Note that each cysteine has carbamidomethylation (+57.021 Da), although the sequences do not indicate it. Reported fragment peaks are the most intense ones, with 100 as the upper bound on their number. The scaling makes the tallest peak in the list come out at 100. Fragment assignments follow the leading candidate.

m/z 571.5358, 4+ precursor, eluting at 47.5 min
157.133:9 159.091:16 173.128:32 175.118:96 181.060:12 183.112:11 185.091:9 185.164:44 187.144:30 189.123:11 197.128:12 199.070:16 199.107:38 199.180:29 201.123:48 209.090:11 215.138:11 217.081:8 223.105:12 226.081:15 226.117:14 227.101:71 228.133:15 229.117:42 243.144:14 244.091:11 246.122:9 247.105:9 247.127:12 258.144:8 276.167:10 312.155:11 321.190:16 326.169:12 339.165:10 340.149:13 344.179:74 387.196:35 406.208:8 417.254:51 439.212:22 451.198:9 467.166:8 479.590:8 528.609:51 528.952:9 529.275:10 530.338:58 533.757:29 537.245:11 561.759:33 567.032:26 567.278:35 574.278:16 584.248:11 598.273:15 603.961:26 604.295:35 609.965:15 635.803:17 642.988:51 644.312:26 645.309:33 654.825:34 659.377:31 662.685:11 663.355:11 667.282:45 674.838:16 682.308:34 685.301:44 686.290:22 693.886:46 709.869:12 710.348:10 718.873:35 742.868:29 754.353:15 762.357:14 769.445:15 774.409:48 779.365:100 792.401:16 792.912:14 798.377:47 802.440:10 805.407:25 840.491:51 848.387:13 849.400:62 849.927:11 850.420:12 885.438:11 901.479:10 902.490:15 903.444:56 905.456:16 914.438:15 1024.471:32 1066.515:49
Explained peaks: {"y1": 175.118, "y3": 417.254, "y4": 530.338, "y5": 659.377, "y6": 774.409, "y7": 903.444, "y8": 1066.515, "y8^2": 533.757, "y10^2": 654.825, "y11^2": 718.873, "y11^3": 479.590, "y12^2": 792.401, "y12^3": 528.609, "y13^2": 849.927, "y14^2": 914.438, "y14^3": 609.965, "y15^3": 642.988, "b2": 244.091, "y5-H2O^2": 321.190, "y7-H2O": 885.438, "y11-H2O^2": 709.869, "y11-NH3^2": 710.348, "b2-H2O": 226.081, "b3-H2O": 339.165, "b3-NH3": 340.149, "b4-NH3": 439.212, "b6-H2O": 682.308, "parent-H2O^4": 567.032, "parent-NH3^4": 567.278, "internal NKY": 406.208}
Sequence: QDLVEDFKNKYEDEINKR, 0.99
Molecular formula: C99H155N27O35
Bonds covered: 14 of 17
Measured neutral mass: 2282.114 Da
Stretches of unproven order: Q1-D2, N9-K10, N16-K17

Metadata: The sample was obtained from Homo sapiens. Sample conditions: material: urine; method: MStern blot, Q Exactive, 75 min gradient, DDA. Fragmentation type: HCD.